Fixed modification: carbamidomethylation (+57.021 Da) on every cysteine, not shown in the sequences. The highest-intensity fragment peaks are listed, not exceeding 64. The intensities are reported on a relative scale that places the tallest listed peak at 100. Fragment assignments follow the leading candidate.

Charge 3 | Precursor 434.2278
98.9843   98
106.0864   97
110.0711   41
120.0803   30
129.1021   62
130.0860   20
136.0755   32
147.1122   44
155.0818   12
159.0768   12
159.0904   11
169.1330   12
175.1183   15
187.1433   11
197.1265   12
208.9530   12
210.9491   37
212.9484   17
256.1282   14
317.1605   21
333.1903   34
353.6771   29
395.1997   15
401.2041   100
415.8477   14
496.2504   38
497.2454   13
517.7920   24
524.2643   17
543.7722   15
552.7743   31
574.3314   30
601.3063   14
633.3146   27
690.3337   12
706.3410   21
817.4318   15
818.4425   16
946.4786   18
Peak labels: 147.11 = y1 +K | 333.19 = y2 +W | 496.25 = y3 +Y | 633.31 = y4 +H | 317.16 = y4++ | 817.43 = y6 +AL | 946.48 = y7 +E | 524.26 = y8++ +T | 552.77 = y9++ +G | 601.31 = y10++ +P | 401.20 = y10+++ | 197.13 = b2 +VP | 129.10 = y1-H2O | 130.09 = y1-NH3 | 543.77 = y9-H2O++ | 169.13 = a2 | 256.13 = internal PGT | 110.07 = immonium H | 136.08 = immonium Y | 159.09 = immonium W | 818.44 = y6 isotope
Match: VPGTEALHYWK
Probability: 0.99
Molecular formula: C62H89N15O16
Calculated mass: 1299.6612 Da
Error: +0.3 ppm
Explained intensity: 54%
Backbone bonds with an ion: 9 of 10
Source protein: Hydroquinone-specific extradiol dioxygenase (BATR1942_04115, A0ABN3Z886)
Residues: 84-94
Taxon: Bacillus atrophaeus
Precursor neutral mass: 1299.662 Da
Residues whose order the peaks leave open: A6-L7

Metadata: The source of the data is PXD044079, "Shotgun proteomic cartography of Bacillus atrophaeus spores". This sample is of Bacillus atrophaeus ATCC 9372 origin. Sample conditions: strain: ATCC 9372; material: spores; extract: SDS-PAGE single band, trypsin digest. The digest was prepared with trypsin. MS/MS acquired on Q Exactive HF.